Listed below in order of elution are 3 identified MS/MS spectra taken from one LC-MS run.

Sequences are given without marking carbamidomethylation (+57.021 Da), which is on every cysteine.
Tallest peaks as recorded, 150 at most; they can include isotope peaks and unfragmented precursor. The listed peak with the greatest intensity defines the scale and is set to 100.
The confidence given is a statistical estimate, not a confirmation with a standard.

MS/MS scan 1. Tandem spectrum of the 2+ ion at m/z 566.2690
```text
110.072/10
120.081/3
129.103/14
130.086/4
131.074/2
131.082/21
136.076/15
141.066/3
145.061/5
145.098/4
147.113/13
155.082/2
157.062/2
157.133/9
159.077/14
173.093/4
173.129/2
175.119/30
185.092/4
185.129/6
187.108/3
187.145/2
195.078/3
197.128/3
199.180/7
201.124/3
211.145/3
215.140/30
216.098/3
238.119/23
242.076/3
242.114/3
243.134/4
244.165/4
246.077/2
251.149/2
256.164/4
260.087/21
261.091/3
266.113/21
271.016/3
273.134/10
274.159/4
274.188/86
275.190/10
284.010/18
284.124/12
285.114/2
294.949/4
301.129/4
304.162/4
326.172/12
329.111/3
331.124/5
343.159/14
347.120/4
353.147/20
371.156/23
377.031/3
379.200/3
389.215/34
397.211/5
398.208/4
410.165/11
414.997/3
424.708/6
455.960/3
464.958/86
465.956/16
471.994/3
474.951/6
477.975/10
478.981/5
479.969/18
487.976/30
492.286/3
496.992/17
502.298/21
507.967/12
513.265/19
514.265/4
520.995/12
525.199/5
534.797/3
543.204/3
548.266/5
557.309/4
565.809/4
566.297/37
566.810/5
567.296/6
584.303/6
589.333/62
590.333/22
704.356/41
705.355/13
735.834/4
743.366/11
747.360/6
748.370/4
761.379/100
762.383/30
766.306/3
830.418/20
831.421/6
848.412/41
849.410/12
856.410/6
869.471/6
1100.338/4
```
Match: (pyro)-QTASGDSLDVR
Certainty: near certain
PTMs: cyclisation to pyroglutamate on the N-terminus | Precursor error: +2.7 ppm | Source protein: Kinesin-like protein KIF2B (KIF2B, Q8N4N8) | Protein's organism: Homo sapiens | Measured neutral mass: 1130.523 Da
Fragment assignments:
m/z 175.12: y1
m/z 274.19: y2
m/z 389.22: y3
m/z 502.30: y4
m/z 589.33: y5
m/z 704.36: y6
m/z 761.38: y7
m/z 848.41: y8
m/z 424.71: y8++
m/z 284.12: b3
m/z 371.16: b4
m/z 543.20: b6
m/z 743.37: y7-H2O
m/z 195.08: b2-H2O
m/z 266.11: b3-H2O
m/z 353.15: b4-H2O
m/z 410.17: b5-H2O
m/z 525.20: b6-H2O
m/z 185.09: a2
m/z 343.16: a4
m/z 131.08: int. AS-CO
m/z 141.07: int. AS-H2O
m/z 145.06: int. SG
m/z 145.10: int. TA-CO
m/z 155.08: int. TA-H2O
m/z 159.08: int. AS
m/z 173.09: int. TA
m/z 173.13: int. SL-CO
m/z 201.12: int. SL
m/z 216.10: int. ASG
m/z 242.08: int. SGD-H2O
m/z 260.09: int. SGD
m/z 331.12: int. ASGD
m/z 347.12: int. SGDS
m/z 261.09: int. SGD isotope
m/z 275.19: y2 isotope
m/z 590.33: y5 isotope
m/z 705.36: y6 isotope
m/z 762.38: y7 isotope
m/z 849.41: y8 isotope

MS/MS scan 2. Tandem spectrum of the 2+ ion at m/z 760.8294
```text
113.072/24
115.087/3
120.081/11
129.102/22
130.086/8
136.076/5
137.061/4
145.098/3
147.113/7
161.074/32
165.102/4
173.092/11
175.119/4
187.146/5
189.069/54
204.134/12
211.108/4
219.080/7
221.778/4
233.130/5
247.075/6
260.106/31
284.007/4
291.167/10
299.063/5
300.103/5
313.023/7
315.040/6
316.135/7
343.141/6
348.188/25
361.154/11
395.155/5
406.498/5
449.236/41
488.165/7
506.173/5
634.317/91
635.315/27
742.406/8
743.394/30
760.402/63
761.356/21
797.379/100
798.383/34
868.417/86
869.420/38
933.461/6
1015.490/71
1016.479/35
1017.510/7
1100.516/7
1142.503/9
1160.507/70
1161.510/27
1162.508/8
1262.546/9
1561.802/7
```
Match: (ac)-MATCFAYGQTGSGK
Certainty: near certain
PTMs: acetylation on the N-terminus | Precursor error: +0.5 ppm | Measured neutral mass: 1519.644 Da
Fragment assignments:
m/z 147.11: y1
m/z 204.13: y2
m/z 291.17: y3
m/z 348.19: y4
m/z 449.24: y5
m/z 634.32: y7
m/z 797.38: y8
m/z 868.42: y9
m/z 1015.49: y10
m/z 506.17: b4
m/z 129.10: y1-H2O
m/z 130.09: y1-NH3
m/z 488.17: b4-H2O
m/z 145.10: int. AT-CO
m/z 173.09: int. AT
m/z 120.08: imm(F)
m/z 136.08: imm(Y)
m/z 635.32: y7 isotope
m/z 798.38: y8 isotope
m/z 869.42: y9 isotope

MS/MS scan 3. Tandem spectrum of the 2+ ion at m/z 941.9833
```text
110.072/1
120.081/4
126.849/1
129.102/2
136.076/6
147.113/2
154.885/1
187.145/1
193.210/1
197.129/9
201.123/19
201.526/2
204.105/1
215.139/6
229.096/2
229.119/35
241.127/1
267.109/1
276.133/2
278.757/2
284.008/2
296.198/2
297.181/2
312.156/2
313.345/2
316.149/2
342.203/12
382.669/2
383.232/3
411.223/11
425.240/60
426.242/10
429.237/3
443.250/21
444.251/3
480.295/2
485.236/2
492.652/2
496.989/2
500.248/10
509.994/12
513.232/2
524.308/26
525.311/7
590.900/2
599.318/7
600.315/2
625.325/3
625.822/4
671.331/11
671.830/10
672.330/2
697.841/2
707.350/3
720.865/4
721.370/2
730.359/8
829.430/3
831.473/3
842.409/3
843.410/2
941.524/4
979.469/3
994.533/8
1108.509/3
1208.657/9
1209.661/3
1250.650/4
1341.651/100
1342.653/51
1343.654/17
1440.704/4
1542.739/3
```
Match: DIITVPSDNVVMVHESK
Certainty: near certain
PTMs: none | Precursor error: +0.8 ppm | Source protein: Kinesin-like protein KIF2B (KIF2B, Q8N4N8) | Protein's organism: Homo sapiens | Measured neutral mass: 1881.952 Da
Fragment assignments:
m/z 147.11: y1
m/z 500.25: y4
m/z 599.32: y5
m/z 730.36: y6
m/z 829.43: y7
m/z 1341.65: y12
m/z 671.33: y12++
m/z 1440.70: y13
m/z 720.87: y13++
m/z 229.12: b2
m/z 342.20: b3
m/z 443.25: b4
m/z 129.10: y1-H2O
m/z 425.24: b4-H2O
m/z 524.31: b5-H2O
m/z 201.12: a2
m/z 187.15: int. IT-CO
m/z 197.13: int. VP
m/z 215.14: int. IT
m/z 267.11: int. HE
m/z 513.23: int. PSDNV
m/z 110.07: imm(H)
m/z 426.24: b4-H2O isotope
m/z 444.25: b4 isotope
m/z 525.31: b5-H2O isotope
m/z 671.83: y12++ isotope
m/z 672.33: y12++ 2nd isotope
m/z 721.37: y13++ isotope
m/z 1342.65: y12 isotope
m/z 1343.65: y12 2nd isotope

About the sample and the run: Origin (species): Homo sapiens. Peptide fragmentation: HCD.